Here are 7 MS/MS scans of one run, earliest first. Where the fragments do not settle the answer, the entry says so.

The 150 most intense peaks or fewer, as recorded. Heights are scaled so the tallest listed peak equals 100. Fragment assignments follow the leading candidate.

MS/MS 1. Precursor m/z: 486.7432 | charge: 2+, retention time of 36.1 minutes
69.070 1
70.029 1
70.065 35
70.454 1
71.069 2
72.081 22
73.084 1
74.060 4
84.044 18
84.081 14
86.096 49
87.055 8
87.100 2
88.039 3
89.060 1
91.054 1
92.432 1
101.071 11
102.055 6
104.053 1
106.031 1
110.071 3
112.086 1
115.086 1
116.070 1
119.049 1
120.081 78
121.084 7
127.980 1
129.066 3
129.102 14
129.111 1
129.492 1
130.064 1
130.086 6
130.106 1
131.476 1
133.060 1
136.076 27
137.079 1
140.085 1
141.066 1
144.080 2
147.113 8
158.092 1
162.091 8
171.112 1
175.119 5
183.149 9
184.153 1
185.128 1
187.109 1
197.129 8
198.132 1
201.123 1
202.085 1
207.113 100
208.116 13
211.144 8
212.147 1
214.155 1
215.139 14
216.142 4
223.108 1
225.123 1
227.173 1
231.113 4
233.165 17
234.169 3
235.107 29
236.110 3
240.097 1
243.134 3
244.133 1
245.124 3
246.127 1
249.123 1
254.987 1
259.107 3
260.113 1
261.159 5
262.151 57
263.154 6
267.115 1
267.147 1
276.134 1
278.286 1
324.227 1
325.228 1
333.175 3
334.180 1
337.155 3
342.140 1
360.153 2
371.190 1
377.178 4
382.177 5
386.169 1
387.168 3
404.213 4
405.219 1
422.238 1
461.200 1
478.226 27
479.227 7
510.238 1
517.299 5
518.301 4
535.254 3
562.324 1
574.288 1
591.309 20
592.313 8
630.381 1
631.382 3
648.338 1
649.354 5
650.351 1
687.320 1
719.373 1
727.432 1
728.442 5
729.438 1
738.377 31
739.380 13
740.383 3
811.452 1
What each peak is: 74.06 = immonium T | 86.10 = immonium L/I | 87.10 = immonium L/I iso1 | 88.04 = immonium D | 112.09 = immonium R-NH3 | 120.08 = immonium F | 121.08 = immonium F iso1 | 158.09 = y1-NH3 | 175.12 = y1 | 197.13 = internal IT-H2O | 198.13 = internal IT-H2O iso1 | 207.11 = a2 | 208.12 = a2 iso1 | 215.14 = internal IT | 216.14 = internal IT iso1 | 233.17 = internal FI-CO | 234.17 = internal FI-CO iso1 | 235.11 = b2 | 236.11 = b2 iso1 | 245.12 = y2-NH3 | 246.13 = y2-NH3 iso1 | 261.16 = internal FI | 262.15 = y2 | 263.15 = y2 iso1 | 360.15 = y3-NH3 | 377.18 = y3 | 382.18 = b3 | 461.20 = y4-NH3 | 478.23 = y4 | 479.23 = y4 iso1 | 574.29 = y5-NH3 | 591.31 = y5 | 592.31 = y5 iso1 | 738.38 = y6 | 739.38 = y6 iso1 | 740.38 = y6 iso2
Call: SFFITDSR - secure

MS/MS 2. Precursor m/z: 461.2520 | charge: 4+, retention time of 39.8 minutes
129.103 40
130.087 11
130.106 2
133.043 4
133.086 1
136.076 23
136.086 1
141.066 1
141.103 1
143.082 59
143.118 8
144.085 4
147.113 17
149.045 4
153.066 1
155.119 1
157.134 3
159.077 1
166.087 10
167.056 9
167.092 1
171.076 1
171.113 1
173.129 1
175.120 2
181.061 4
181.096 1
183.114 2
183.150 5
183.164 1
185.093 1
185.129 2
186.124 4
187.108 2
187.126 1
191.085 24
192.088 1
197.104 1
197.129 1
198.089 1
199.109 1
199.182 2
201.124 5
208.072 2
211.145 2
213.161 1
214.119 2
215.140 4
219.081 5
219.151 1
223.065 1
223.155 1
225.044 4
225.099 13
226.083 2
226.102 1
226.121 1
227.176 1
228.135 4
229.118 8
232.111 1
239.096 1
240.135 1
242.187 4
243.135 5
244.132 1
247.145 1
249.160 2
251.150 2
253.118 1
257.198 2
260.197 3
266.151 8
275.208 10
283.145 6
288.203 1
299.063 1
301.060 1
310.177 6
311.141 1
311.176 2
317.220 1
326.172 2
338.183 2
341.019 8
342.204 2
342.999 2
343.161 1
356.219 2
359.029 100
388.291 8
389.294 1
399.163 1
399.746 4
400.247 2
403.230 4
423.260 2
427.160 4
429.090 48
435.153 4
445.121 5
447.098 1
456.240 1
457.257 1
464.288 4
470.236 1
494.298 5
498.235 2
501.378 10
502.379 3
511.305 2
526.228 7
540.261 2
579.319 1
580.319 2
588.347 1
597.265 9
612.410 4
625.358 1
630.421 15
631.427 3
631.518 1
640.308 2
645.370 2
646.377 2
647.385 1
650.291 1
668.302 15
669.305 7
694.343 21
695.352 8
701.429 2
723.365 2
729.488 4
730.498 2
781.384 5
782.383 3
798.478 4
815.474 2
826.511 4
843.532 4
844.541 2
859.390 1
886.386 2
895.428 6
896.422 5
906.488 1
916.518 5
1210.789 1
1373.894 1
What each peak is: 129.10 = y1-H2O | 130.09 = y1-NH3 | 130.11 = y1-H2O iso1 | 147.11 = y1 | 191.09 = a2 | 192.09 = a2 iso1 | 219.08 = b2 | 257.20 = y2-H2O | 275.21 = y2 | 388.29 = y3 | 389.29 = y3 iso1 | 399.16 = b8-H2O++ | 501.38 = y4 | 502.38 = y4 iso1 | 612.41 = y5-H2O | 630.42 = y5 | 631.43 = y5 iso1 | 729.49 = y6 | 826.51 = y7-NH3 | 843.53 = y7 | 844.54 = y7 iso1
Call: SMSSDHVAALNVELLKK - secure

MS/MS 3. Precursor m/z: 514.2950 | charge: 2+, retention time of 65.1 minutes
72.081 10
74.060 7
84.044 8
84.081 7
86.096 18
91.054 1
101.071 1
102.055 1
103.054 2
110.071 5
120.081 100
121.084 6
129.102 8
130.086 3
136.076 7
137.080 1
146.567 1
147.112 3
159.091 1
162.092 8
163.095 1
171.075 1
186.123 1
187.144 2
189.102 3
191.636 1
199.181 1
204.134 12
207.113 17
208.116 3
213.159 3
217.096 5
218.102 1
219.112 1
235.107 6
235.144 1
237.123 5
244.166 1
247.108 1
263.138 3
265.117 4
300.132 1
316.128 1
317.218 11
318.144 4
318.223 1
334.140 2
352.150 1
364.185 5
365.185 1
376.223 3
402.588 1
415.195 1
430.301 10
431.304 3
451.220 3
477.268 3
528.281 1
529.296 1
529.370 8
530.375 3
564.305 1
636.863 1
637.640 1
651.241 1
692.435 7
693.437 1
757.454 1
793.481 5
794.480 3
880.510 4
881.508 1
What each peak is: 72.08 = immonium V | 74.06 = immonium T | 84.08 = immonium K-NH3 | 86.10 = immonium L/I | 120.08 = immonium F | 121.08 = immonium F iso1 | 129.10 = y1-H2O | 130.09 = y1-NH3 | 136.08 = immonium Y | 137.08 = immonium Y iso1 | 147.11 = y1 | 186.12 = y2-H2O | 204.13 = y2 | 207.11 = a2 | 208.12 = a2 iso1 | 213.16 = internal VI | 217.10 = b2-H2O | 218.10 = b2-H2O iso1 | 235.11 = b2 | 235.14 = internal YV-CO | 237.12 = internal TY-CO | 247.11 = internal TY-H2O | 263.14 = internal YV | 265.12 = internal TY | 317.22 = y3 | 318.14 = b3-H2O | 318.22 = y3 iso1 | 334.14 = internal STY-H2O | 352.15 = internal STY | 364.19 = internal TYV | 376.22 = internal YVI | 430.30 = y4 | 431.30 = y4 iso1 | 451.22 = internal STYV | 477.27 = internal TYVI | 529.37 = y5 | 530.38 = y5 iso1 | 692.44 = y6 | 693.44 = y6 iso1 | 793.48 = y7 | 794.48 = y7 iso1 | 880.51 = y8 | 881.51 = y8 iso1
Call: FSTYVILGK - secure

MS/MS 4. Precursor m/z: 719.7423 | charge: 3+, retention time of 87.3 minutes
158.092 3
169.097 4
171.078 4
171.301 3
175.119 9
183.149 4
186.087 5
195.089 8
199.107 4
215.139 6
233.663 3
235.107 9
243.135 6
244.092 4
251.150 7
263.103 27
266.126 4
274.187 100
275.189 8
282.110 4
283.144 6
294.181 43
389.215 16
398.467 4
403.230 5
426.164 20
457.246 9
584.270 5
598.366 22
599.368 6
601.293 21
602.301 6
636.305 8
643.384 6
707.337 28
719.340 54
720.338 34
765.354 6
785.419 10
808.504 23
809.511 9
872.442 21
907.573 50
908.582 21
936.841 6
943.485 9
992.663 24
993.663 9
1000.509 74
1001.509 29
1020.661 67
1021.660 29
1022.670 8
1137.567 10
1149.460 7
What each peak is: 158.09 = y1-NH3 | 175.12 = y1 | 195.09 = internal HG | 215.14 = internal LT | 251.15 = internal LH | 266.13 = internal HGA | 274.19 = y2 | 275.19 = y2 iso1 | 389.22 = y3 | 584.27 = y5-NH3 | 598.37 = b5 | 599.37 = b5 iso1 | 601.29 = y5 | 602.30 = y5 iso1 | 643.38 = b12++ | 785.42 = y7 | 808.50 = b7 | 809.51 = b7 iso1 | 872.44 = y8 | 907.57 = b8 | 908.58 = b8 iso1 | 943.49 = y9 | 992.66 = a9 | 993.66 = a9 iso1 | 1000.51 = y10 | 1001.51 = y10 iso1 | 1020.66 = b9 | 1021.66 = b9 iso1 | 1022.67 = b9 iso2 | 1137.57 = y11
Call: RLTNIPLVLHGASAIPDDVR - secure

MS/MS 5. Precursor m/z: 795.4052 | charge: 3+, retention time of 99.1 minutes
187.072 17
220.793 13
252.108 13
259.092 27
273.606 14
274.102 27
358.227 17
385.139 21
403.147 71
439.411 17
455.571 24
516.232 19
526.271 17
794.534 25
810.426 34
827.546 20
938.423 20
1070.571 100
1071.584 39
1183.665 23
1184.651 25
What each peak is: 187.07 = internal GE | 252.11 = internal NH | 259.09 = internal EE | 274.10 = b3 | 385.14 = b4-H2O | 403.15 = b4 | 516.23 = b5 | 526.27 = y5 | 810.43 = y8 | 1070.57 = y10 | 1071.58 = y10 iso1 | 1183.67 = y11
Call: SGEEIYSANHLIFLGNIHNGAK - probable

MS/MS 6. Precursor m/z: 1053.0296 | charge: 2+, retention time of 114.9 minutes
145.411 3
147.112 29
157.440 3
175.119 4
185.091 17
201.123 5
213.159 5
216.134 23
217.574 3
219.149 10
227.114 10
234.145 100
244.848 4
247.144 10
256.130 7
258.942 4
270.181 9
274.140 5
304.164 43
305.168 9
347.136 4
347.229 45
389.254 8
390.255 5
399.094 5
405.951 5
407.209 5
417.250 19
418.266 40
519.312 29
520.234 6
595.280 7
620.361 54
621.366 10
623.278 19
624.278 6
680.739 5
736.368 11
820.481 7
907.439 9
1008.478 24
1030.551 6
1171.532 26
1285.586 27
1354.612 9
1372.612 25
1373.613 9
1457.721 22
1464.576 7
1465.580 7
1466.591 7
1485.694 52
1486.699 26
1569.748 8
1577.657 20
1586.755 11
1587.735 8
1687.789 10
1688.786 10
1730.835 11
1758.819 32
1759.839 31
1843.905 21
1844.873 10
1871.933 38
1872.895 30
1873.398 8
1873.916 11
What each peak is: 147.11 = y1 | 201.12 = internal SI | 216.13 = y2-H2O | 227.11 = b2-NH3 | 234.15 = y2 | 256.13 = internal TTA-H2O | 274.14 = internal TTA | 347.23 = y3 | 407.21 = b3 | 418.27 = y4 | 519.31 = y5 | 595.28 = a5 | 620.36 = y6 | 621.37 = y6 iso1 | 623.28 = b5 | 624.28 = b5 iso1 | 736.37 = b6 | 820.48 = y8 | 907.44 = b8 | 1008.48 = b9 | 1171.53 = b10 | 1285.59 = b11 | 1354.61 = b12-H2O | 1372.61 = b12 | 1373.61 = b12 iso1 | 1485.69 = b13 | 1486.70 = b13 iso1 | 1569.75 = b14-NH3 | 1586.76 = b14 | 1687.79 = b15 | 1688.79 = b15 iso1 | 1730.84 = a16 | 1758.82 = b16 | 1843.91 = y17-H2O | 1844.87 = y17-NH3 | 1871.93 = b17
Call: SRYSELGNTYNSITTALSK - secure

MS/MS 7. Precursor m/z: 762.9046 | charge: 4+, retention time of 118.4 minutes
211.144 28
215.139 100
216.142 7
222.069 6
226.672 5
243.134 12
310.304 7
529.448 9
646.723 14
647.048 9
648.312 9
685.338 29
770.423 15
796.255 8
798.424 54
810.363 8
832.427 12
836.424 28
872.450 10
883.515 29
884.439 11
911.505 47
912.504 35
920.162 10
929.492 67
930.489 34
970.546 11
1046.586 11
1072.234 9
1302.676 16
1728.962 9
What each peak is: 685.34 = b6 | 770.42 = a7 | 798.42 = b7 | 832.43 = y7 | 883.52 = a8 | 911.51 = b8 | 912.50 = b8 iso1 | 929.49 = y8 | 930.49 = y8 iso1 | 1302.68 = y11
Call: RNTNAQLIPPSANGLQAPIYPPTNFTPR - uncertain

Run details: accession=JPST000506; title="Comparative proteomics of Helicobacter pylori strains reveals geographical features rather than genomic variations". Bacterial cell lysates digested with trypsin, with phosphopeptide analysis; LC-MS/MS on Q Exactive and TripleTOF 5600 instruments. The sample was digested using trypsin.